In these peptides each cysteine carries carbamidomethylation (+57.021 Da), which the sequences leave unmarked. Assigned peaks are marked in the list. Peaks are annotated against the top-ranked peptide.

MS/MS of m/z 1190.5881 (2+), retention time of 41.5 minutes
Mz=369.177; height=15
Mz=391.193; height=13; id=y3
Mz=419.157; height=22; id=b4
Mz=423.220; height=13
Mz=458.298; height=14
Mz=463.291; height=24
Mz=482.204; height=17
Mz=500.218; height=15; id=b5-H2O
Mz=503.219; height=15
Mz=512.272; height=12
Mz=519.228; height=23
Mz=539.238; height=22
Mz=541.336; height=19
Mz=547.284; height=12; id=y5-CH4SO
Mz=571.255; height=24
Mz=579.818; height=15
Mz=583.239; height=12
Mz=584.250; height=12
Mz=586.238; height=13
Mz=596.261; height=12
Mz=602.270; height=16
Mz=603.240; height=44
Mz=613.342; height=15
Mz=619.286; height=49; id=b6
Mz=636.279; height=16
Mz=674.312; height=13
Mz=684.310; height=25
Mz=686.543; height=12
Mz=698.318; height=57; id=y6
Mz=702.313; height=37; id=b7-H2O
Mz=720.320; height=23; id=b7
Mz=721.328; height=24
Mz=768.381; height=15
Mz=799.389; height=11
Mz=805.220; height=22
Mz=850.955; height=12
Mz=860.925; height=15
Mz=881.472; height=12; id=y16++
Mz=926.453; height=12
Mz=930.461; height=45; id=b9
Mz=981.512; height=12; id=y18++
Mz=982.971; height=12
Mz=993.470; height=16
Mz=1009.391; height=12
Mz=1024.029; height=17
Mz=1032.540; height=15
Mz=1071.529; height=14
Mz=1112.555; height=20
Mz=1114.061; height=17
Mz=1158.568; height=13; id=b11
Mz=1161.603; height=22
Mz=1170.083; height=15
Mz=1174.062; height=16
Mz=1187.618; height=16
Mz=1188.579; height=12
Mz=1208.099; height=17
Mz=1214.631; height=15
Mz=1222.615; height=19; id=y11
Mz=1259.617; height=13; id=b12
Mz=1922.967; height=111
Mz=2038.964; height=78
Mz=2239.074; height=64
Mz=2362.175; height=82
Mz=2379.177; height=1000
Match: EGMTVTTPILDTPVQVSGYM[Oxidation]PK - 0.90
Mods: oxidation on M20; Formula: C104H170N24O35S2; Calculated mass: 2379.1702 Da; Explained intensity: 14%; Cleavages seen: 8 of 21; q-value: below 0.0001; From protein: Multimodular transpeptidase-transglycosylase PBP 1A (pbp1A, A0A0H3C701); Location: 529-550

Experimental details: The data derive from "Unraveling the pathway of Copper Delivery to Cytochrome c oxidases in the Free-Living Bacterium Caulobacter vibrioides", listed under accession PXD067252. The sample derives from Caulobacter vibrioides NA1000. The sample: strain: NA1000; material: whole cells. Proteins were digested with trypsin. MS instrument: timsTOF Pro.